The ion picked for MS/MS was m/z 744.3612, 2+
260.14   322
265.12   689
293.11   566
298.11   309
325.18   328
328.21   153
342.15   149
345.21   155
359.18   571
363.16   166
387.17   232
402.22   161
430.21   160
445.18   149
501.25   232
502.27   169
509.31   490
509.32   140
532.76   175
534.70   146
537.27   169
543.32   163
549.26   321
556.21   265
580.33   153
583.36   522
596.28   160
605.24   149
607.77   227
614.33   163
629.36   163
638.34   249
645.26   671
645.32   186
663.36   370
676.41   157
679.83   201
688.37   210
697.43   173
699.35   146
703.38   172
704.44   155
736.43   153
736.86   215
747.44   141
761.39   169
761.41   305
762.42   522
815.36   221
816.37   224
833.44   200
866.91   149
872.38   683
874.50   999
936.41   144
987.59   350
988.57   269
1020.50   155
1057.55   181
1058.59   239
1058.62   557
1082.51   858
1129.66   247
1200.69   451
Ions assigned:
298.11  y2
445.18  y3
645.26  y5
815.36  y7
872.38  y8
1082.51  y10
679.83  y12^2
293.11  b2
556.21  y4-H2O
532.76  y10-H2O^2
265.12  a2
325.18  internal PIGG
509.31  internal PIGGLA
816.37  y7+i
Peptide call: EYLPIGGLAEFC[Trioxidation]K
Certainty: 85%
PTMs: trioxidation on C12; Precursor error: +4.3 ppm; Matched intensity: 32%; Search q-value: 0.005; Measured neutral mass: 1486.708 Da; Residues whose order the peaks leave open: P4-I5, G7-L8, A9-E10, C12-K13

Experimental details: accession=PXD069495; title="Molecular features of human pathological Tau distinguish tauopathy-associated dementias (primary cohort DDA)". The sample comes from Homo sapiens. Sample details: material: cerebral cortex; clinical group: chronic traumatic encephalopathy; extract: sarkosyl-insoluble fraction. Enzyme: trypsin. Instrument | timsTOF Pro.